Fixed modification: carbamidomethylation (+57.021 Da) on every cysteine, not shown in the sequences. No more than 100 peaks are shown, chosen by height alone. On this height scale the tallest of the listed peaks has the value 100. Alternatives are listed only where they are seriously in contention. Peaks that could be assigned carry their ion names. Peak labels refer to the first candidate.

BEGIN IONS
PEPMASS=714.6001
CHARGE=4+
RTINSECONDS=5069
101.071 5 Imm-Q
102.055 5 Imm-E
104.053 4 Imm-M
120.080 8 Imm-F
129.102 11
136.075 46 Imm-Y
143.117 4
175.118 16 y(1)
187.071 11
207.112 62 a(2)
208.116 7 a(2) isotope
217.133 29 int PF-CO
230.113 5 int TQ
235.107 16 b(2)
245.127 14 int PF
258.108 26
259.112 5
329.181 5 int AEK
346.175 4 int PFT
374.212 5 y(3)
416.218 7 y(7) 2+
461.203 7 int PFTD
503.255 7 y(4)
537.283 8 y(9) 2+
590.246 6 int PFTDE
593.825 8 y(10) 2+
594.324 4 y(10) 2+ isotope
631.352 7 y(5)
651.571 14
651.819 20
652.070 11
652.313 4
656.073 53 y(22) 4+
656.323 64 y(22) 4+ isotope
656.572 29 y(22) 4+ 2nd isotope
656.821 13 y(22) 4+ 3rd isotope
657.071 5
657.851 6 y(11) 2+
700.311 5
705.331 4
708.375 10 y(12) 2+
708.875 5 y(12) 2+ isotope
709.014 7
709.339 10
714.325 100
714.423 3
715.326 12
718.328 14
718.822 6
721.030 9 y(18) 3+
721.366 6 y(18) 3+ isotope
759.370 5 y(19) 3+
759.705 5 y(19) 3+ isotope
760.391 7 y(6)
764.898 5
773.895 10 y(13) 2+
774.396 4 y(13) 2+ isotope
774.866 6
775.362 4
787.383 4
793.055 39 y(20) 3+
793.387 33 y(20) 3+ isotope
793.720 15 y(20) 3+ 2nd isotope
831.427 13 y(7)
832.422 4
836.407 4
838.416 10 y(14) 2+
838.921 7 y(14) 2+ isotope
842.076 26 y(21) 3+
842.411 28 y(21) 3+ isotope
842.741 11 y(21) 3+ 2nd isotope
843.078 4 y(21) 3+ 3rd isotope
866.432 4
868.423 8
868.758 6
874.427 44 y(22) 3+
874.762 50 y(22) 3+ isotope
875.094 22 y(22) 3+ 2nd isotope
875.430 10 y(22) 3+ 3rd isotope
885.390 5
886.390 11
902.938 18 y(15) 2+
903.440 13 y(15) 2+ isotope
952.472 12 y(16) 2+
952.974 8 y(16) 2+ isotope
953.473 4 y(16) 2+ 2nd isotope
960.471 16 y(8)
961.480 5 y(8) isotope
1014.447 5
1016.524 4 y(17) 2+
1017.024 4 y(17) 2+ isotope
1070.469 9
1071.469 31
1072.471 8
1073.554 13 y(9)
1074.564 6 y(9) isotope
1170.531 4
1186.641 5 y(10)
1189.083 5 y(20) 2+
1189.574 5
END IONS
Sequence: AYPFTDEKVEEMTQILEAEKEAQR
Reliability: 99%
Other possibilities: none found
PTMs: none
Error: +0.6 ppm
Precursor neutral mass: 2854.371 Da

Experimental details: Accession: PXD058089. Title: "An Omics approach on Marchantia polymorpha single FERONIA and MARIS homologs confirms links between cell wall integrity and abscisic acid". The sample material stems from Marchantia polymorpha. Sample details: run type: fraction series; material: thallus with rhizoids; pooled conditions: Tak-1, Tak-2, Mpfer-1, Mpmri-1; extract: strong cation exchange fractionation; fraction: SCX fraction 8. enzyme=trypsin. The fragmentation method was HCD, and the measurements were made on Q Exactive Plus.